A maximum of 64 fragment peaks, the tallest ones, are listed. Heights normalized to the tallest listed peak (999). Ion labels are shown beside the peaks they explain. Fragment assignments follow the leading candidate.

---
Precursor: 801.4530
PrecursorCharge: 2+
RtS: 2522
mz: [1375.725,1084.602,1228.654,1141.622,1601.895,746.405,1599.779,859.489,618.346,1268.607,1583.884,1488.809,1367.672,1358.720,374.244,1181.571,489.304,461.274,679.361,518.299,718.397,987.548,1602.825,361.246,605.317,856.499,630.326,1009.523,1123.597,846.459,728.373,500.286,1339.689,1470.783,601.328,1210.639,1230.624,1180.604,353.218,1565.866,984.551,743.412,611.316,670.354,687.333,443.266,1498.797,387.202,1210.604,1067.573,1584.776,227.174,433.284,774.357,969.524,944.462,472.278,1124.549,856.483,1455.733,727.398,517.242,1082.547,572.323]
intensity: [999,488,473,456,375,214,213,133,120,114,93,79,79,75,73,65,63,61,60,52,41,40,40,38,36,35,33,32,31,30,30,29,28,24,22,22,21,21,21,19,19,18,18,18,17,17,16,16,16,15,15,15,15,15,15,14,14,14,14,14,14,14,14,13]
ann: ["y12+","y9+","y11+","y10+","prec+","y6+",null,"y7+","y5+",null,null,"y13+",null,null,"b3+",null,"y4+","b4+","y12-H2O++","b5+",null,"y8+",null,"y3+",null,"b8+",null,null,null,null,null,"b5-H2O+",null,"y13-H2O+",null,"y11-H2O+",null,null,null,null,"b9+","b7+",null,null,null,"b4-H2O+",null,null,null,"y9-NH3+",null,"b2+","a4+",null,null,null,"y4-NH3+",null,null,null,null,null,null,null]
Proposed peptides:
1. LIFSGPQLQEQTIK [0.99]
Mods: none
Elemental formula: C73H120N18O22
Calculated monoisotopic mass: 1600.8825 Da
Share of listed intensity explained: 75%
Backbone bonds with an ion: 11 of 13
Source protein: Phosphoenolpyruvate carboxykinase (ATP) (pckA, A0A3M7TBK3)
Order not fixed by the main ion series: T12-K14

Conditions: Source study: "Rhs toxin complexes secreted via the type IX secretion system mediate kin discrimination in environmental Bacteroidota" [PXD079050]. Biological source: Chryseobacterium nematophagum. The sample: material: culture supernatant (secreted proteins); time: overnight culture; extract: TCA precipitation. The sample was digested using trypsin. Mass spectrometer used: timsTOF HT.